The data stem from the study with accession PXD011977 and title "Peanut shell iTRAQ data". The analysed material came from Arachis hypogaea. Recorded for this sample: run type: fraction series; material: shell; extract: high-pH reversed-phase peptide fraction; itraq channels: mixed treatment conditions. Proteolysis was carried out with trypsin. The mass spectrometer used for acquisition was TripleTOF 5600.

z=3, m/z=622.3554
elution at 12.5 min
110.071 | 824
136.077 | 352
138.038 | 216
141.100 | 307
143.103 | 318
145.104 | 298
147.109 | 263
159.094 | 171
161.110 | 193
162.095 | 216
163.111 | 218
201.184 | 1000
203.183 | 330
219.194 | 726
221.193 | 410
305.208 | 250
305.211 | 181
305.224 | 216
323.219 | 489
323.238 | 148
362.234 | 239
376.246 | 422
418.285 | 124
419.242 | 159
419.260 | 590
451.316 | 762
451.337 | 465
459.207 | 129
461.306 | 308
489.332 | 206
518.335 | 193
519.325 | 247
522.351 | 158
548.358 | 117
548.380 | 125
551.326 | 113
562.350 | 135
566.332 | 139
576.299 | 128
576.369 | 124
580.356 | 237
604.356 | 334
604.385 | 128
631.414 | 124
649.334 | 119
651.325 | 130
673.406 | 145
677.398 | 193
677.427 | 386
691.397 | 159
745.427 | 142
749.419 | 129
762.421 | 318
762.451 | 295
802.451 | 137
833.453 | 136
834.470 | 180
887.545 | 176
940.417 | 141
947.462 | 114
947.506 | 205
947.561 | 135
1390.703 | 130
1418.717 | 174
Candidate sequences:
  [+304.2054]-AIDSAANIQPEK[+304.2054]: 99%
PTMs: an iTRAQ 8-plex tag on the N-terminus and an iTRAQ 8-plex tag on K12 | Molecular formula: C67[13C]14H137N21[15N]2O26 | Bond coverage: 10 of 11 | Source protein: Sulfite oxidase (Ahy_B06g085499, A0A444YUR8) | Location: 407-418
Interpreted peaks:
- 305.211: intact tag
- 376.246: b1
- 451.316: y1
- 489.332: b2
- 562.350: y2-H2O
- 576.369: a3
- 580.356: y2
- 604.356: b3
- 677.427: y3
- 691.397: b4
- 745.427: y11²⁺
- 762.421: b5
- 833.453: b6
- 947.506: b7